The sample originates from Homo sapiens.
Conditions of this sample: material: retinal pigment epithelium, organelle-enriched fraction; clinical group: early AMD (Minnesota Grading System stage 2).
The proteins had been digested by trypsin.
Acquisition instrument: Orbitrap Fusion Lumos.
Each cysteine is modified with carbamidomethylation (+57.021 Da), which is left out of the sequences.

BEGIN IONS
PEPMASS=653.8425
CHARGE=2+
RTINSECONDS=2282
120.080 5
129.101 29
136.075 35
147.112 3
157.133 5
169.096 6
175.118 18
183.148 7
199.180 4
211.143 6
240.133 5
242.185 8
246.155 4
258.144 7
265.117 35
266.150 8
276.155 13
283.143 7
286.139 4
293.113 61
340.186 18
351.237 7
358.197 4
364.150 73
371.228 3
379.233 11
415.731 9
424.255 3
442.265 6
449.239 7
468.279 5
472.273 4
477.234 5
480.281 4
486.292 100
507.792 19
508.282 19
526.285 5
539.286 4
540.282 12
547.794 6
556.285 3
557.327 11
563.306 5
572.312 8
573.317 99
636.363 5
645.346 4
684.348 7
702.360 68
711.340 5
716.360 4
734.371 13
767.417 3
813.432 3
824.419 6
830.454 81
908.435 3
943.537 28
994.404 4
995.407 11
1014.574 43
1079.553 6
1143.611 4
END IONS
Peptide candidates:
#1 YEALKEPMVAR: 0.99
Mods: none | Formula: C58H95N15O17S | Calculated mass: 1305.6751 Da | Precursor error: -3.6 ppm | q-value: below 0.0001 | From protein: Spectrin alpha chain, non-erythrocytic 1 (SPTAN1, Q13813) | Position in protein: 766-776 | Neutral mass: 1305.670 Da | Order not shown by the fragments: P7-V9
Ion assignments: [(175.118, "y1"), (246.155, "y2"), (573.317, "y5"), (702.360, "y6"), (830.454, "y7"), (415.731, "y7^2"), (943.537, "y8"), (472.273, "y8^2"), (1014.574, "y9"), (507.792, "y9^2"), (1143.611, "y10"), (572.312, "y10^2"), (293.113, "b2"), (364.150, "b3"), (477.234, "b4"), (734.371, "b6"), (556.285, "y5-NH3"), (684.348, "y6-H2O"), (813.432, "y7-NH3"), (563.306, "y10-H2O^2"), (716.360, "b6-H2O"), (265.117, "a2"), (449.239, "a4"), (240.133, "KE-H2O internal"), (242.185, "LK internal"), (258.144, "KE internal"), (371.228, "LKE internal"), (442.265, "EALK internal"), (468.279, "LKEP internal"), (136.075, "imm(Y)")]